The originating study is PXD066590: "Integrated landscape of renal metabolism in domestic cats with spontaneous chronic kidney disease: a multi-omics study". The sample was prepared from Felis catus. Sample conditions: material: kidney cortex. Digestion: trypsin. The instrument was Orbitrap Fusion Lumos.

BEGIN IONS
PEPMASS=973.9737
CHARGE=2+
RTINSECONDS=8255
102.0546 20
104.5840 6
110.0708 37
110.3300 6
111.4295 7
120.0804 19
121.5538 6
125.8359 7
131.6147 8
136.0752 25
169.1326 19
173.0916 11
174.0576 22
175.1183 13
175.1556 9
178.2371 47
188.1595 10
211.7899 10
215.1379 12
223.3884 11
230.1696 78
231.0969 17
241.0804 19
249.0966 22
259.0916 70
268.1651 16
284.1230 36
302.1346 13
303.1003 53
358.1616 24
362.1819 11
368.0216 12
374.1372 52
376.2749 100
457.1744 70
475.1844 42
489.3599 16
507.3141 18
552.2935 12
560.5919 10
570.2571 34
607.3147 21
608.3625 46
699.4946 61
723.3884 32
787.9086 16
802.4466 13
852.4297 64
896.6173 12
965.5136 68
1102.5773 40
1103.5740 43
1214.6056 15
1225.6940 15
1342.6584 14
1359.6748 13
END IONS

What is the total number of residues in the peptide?
Length: 14 residues.

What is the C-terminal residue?
K, lysine.

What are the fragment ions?
376.2749 (y(1) +K(tmt)) | 507.3141 (y(2) +M) | 608.3625 (y(3) +T) | 723.3884 (y(4) +D) | 852.4297 (y(5) +E) | 965.5136 (y(6) +L) | 1102.5773 (y(7) +H) | 1359.6748 (y(9) +EQ) | 174.0576 (b(1) +(ac)-M) | 303.1003 (b(2) +E) | 374.1372 (b(3) +A) | 475.1844 (b(4) +T) | 1342.6584 (y(9)-NH3) | 457.1744 (b(4)-H2O) | 570.2571 (b(5)-H2O) | 173.0916 (int(AT)) | 215.1379 (int(TL)) | 284.1230 (int(EAT-H2O)) | 302.1346 (int(EAT)) | 358.1616 (int(LED)) | 102.0546 (immonium E) | 110.0708 (immonium H) | 230.1696 (tag ion) | 1103.5740 (y(7) M+1)

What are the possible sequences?
(ac)-MEATLEQHLEDTMK(tmt), 99%

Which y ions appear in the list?
y1, y2, y3, y4, y5, y6, y7 and y9.

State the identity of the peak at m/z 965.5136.
The ion y(6) accounts for m/z 965.5136: the last 6 residues (LEDTMK), charge 1+.

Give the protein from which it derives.
Ragulator complex protein LAMTOR5 (LAMTOR5, A0ABI7Y8D0), residues 1 to 14.

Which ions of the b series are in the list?
b1, b2, b3 and b4.